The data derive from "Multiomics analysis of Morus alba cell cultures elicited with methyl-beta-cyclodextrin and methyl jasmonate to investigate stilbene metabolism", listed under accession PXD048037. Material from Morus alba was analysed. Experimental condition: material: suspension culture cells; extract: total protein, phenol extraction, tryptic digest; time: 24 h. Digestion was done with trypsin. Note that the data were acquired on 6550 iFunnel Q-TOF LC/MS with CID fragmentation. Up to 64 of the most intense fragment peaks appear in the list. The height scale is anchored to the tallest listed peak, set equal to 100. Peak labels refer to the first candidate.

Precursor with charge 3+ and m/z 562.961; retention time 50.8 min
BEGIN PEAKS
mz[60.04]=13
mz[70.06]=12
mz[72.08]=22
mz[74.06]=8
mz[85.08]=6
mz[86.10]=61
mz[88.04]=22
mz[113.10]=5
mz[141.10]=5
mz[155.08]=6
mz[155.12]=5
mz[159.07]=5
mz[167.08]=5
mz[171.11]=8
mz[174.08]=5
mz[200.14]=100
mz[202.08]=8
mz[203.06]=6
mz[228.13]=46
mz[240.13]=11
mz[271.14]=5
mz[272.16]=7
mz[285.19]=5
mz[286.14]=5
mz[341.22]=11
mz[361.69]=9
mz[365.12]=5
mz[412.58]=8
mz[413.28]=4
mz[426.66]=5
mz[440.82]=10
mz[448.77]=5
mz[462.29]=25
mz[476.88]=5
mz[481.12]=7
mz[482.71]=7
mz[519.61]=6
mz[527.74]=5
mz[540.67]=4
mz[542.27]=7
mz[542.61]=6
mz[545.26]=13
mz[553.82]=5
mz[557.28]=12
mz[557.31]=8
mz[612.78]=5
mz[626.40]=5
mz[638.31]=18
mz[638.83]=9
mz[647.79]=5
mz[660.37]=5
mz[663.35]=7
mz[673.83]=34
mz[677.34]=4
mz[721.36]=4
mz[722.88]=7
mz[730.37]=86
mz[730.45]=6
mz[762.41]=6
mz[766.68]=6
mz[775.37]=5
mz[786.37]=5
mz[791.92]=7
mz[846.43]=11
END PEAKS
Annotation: 660.37: y5 | 846.43: y7 | 545.26: y10++ | 638.31: y12++ | 673.83: y13++ | 730.37: y14++ | 228.13: b2 | 341.22: b3 | 721.36: y14-H2O++ | 200.14: a2 | 557.28: p-NH3+++ | 272.16: int. LAS | 60.04: imm. S | 72.08: imm. V | 86.10: imm. L/I | 88.04: imm. D
Candidate: NILASVGADADEDRIK (90%)
Monoisotopic mass: 1685.8584 Da
Share of listed intensity explained: 59%
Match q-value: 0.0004
Order taken from the database: N1-I2, S5-V6, G7-D9, A10-D11, E12-K16